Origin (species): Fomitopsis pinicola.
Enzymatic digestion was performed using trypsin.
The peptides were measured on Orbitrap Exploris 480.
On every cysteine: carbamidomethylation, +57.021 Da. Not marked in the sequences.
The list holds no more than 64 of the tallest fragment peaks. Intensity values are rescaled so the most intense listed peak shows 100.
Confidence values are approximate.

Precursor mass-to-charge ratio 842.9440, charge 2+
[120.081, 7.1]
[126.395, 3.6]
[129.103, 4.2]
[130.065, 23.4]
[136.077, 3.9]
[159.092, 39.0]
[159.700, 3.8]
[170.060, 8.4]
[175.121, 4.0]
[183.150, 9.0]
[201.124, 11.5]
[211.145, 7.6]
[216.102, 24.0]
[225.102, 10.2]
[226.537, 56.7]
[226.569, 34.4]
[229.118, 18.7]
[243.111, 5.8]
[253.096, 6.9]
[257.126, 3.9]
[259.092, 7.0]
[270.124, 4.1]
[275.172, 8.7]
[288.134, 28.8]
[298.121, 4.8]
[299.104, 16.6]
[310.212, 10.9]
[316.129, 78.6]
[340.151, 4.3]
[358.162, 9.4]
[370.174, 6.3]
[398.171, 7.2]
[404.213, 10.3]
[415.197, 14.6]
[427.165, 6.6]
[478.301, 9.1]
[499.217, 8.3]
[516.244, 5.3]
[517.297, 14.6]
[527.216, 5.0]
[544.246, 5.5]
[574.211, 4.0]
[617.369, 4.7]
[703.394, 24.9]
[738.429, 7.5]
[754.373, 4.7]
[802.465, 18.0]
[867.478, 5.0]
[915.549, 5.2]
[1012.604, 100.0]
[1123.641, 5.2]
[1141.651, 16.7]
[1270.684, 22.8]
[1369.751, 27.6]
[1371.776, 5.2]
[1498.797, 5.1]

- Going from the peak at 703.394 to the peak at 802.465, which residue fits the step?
  gap=99.071; residue=valine (V); residue mass=99.068

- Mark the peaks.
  {"y1-H2O": 129.103, "imm W": 159.092, "internal-PI-CO": 183.150, "y2-NH3": 201.124, "internal-PI": 211.145, "internal-EV": 229.118, "internal-EE": 259.092, "y3": 275.172, "a2": 288.134, "b2-H2O": 298.121, "internal-PIV": 310.212, "b2": 316.129, "internal-EVE-H2O": 340.151, "internal-EVE": 358.162, "y4": 404.213, "b3": 415.197, "y5": 517.297, "y7": 703.394, "y8": 802.465, "y9": 915.549, "y10": 1012.604, "y11-H2O": 1123.641, "y11": 1141.651, "y12": 1270.684, "y13": 1369.751, "y14": 1498.797}

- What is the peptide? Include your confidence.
    WEVEEPIVSVIEGAK (almost certain, 99%)

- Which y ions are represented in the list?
  y3, y4, y5, y7, y8, y9, y10, y11, y12, y13 and y14.